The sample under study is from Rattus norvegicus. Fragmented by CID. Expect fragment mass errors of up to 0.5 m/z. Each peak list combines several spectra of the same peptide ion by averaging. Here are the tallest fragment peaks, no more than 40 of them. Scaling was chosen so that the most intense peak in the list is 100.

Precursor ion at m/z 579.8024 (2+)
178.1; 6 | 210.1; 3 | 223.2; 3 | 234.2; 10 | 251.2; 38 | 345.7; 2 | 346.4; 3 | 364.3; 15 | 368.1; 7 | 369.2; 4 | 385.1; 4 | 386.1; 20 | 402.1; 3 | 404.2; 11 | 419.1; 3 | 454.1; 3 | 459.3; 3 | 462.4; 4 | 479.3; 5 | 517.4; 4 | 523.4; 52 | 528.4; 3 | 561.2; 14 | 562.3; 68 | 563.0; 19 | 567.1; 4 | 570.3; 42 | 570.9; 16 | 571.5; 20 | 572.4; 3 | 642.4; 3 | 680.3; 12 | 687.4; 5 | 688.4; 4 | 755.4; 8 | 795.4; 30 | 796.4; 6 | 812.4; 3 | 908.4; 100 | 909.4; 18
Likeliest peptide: LHLDYIGPCK
Reliability: 99%
Chemical formula: C53H83N13O14S
Calculated mass: 1157.5903 Da
Matched intensity: 60%
Protein match: SPARC (Sparc, P16975)
Protein positions: 139-148
Protein's organism: Rattus norvegicus
Interpreted peaks:
178.1; 6 n/a | 210.1; 3 n/a | 223.2; 3 a2 | 234.2; 10 n/a | 251.2; 38 b2 | 345.7; 2 n/a | 346.4; 3 n/a | 364.3; 15 b3 | 368.1; 7 n/a | 369.2; 4 n/a | 385.1; 4 n/a | 386.1; 20 y4-H2O | 402.1; 3 n/a | 404.2; 11 y4 | 419.1; 3 n/a | 454.1; 3 n/a | 459.3; 3 n/a | 462.4; 4 n/a | 479.3; 5 b4 | 517.4; 4 y5 | 523.4; 52 y9^2 | 528.4; 3 n/a | 561.2; 14 n/a | 562.3; 68 n/a | 563.0; 19 n/a | 567.1; 4 n/a | 570.3; 42 parent-H2O^2 | 570.9; 16 n/a | 571.5; 20 n/a | 572.4; 3 n/a | 642.4; 3 b5 | 680.3; 12 y6 | 687.4; 5 n/a | 688.4; 4 n/a | 755.4; 8 b6 | 795.4; 30 y7 | 796.4; 6 y7 M+1 | 812.4; 3 b7 | 908.4; 100 y8 | 909.4; 18 n/a